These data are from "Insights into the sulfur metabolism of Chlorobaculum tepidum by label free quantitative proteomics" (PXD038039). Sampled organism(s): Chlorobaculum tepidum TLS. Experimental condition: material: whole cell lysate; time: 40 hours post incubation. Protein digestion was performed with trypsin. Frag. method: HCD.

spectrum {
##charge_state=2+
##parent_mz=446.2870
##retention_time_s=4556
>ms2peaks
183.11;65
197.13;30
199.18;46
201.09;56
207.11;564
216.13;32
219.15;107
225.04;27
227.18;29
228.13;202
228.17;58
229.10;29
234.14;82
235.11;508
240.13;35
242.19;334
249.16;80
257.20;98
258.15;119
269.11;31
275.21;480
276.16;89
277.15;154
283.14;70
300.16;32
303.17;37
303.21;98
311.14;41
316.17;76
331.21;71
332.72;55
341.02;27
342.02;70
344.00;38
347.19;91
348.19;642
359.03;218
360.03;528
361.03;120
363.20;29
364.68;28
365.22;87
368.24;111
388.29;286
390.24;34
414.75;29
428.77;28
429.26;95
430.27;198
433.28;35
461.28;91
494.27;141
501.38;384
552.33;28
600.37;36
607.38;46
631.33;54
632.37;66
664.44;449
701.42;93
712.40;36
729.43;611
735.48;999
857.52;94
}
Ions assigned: y2 +KK (275.21), y3 +L (388.29), y4 +L (501.38), y5 +Y (664.44), y5++ (332.72), y6 +A (735.48), y6++ (368.24), b3 +GVA (228.13), y2-H2O (257.20), internal AYL (348.19), internal YLL (390.24), internal AYLL (461.28)
Peptide: GVAYLLKK (high, 99%)
Molecular formula: C43H74N10O10; Monoisotopic mass: 890.5589 Da; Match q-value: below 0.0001; Protein: Dihydrolipoyl dehydrogenase (lpd, Q8KCW2); Organism: Chlorobaculum tepidum